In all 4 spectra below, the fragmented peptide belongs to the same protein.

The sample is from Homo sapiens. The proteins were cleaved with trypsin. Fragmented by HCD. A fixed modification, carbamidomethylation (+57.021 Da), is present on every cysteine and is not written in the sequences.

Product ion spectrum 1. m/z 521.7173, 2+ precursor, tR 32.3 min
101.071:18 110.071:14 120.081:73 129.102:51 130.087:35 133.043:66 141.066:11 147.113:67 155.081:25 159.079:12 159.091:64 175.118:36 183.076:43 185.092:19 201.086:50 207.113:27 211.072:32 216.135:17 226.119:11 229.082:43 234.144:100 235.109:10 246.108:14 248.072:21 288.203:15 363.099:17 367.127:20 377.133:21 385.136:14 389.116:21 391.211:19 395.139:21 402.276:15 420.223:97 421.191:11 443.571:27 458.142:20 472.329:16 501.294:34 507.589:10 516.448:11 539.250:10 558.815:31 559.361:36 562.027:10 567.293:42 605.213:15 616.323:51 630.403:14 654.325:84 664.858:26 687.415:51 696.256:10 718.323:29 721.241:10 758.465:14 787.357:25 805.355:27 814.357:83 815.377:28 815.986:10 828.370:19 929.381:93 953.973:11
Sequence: (ac)-ADCSFWSK [confident]
Identified fragments:
y2 234.144
y3 420.223
y7 929.381
y5 654.325
y6 814.357
immonium F 120.081
y1 147.113
immonium C(cam) 133.043
immonium W 159.091
y1-H2O 129.102
a2 201.086
b2 229.082
y4 567.293
y1-NH3 130.087
b2-H2O 211.072
internal SF-CO 207.113
b3 389.116
internal CSF 395.139
internal CS 248.072
y2-H2O 216.135
internal DCS 363.099
internal SF 235.109

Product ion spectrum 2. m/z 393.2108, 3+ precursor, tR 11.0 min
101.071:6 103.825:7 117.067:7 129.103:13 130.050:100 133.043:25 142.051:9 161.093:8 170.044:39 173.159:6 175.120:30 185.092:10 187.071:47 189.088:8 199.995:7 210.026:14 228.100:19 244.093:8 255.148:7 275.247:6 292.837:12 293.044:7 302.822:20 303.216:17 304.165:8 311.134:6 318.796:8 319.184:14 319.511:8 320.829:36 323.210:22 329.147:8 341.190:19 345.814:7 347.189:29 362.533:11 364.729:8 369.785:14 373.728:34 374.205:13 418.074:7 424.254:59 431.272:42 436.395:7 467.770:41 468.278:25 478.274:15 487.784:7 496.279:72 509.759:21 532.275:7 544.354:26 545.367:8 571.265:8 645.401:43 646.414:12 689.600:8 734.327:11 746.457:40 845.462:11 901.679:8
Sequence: GQ(deam)GSTTTLQKR [confident]
Identified fragments:
y9++ 496.279
y7++ 424.254
b2 187.071
y5 645.401
y3 431.272
y8++ 467.770
y6 746.457
b2-NH3 170.044
y6++ 373.728
y1 175.120
y4 544.354
y5++ 323.210
y2 303.216
y10+++ 374.205
y6-H2O++ 364.729
internal ST-CO 161.093
b3 244.093
internal ST 189.088
immonium Q 101.071

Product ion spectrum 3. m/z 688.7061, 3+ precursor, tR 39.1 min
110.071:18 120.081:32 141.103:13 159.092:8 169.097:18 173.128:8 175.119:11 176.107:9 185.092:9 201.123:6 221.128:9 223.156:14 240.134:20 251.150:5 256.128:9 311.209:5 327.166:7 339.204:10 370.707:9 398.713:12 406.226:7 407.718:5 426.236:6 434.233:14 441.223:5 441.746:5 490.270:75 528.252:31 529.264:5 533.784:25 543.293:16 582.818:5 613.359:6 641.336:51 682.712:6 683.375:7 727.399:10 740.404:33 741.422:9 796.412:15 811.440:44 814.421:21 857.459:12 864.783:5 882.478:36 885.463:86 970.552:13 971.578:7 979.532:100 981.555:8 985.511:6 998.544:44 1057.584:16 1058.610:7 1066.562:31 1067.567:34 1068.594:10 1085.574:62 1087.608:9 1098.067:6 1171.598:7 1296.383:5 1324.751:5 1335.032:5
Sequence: (ac)-RAVLMGGSALSPAAVISHER [confident]
Identified fragments:
y9 979.532
b9 885.463
y9++ 490.270
b11 1085.574
y5 641.336
y7 811.440
b10 998.544
y8 882.478
b11-H2O 1067.567
y6 740.404
y4 528.252
y10 1066.562
y10++ 533.784
b8 814.421
internal PAA 240.134
immonium H 110.071
internal PA 169.097
a11 1057.584
b11++ 543.293
b8-H2O 796.412
b9-H2O++ 434.233
a10 970.552
internal PA-CO 141.103
b8-H2O++ 398.713
y1 175.119
internal PAAV 339.204
b7 727.399
y6++ 370.707
internal SP 185.092
internal SPA 256.128
internal LS-CO 173.128
y7++ 406.226
internal SPAA 327.166
precursor-H2O+++ 682.712
internal LS 201.123
b8++ 407.718
b12-H2O++ 582.818
y3 441.223
y8++ 441.746

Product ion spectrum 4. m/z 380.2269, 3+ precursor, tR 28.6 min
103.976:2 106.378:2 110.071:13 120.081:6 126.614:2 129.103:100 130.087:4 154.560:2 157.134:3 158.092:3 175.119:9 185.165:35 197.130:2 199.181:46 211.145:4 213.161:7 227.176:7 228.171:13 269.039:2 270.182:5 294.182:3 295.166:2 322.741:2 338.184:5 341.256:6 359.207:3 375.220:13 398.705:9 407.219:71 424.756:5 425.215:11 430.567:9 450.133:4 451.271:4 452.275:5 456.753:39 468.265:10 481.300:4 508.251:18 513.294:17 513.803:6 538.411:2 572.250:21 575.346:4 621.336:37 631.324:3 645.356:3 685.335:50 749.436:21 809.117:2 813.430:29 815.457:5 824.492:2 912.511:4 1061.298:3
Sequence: LLVKIM(ox)SYR [confident]
Identified fragments:
y6++ 407.219
y5 685.335
a2 199.181
y7++ 456.753
y5-CH4SO 621.336
internal LV-CO 185.165
y6 813.430
y4 572.250
y6-CH4SO 749.436
y4-CH4SO 508.251
y8++ 513.294
y6-CH4SO++ 375.220
internal VK 228.171
y3 425.215
y6-NH3++ 398.705
y1 175.119
b2 227.176
internal LV 213.161
internal LVK 341.256
y2 338.184
y7-CH4SO++ 424.756
y1-NH3 158.092

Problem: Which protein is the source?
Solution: Thyroglobulin (TG, P01266).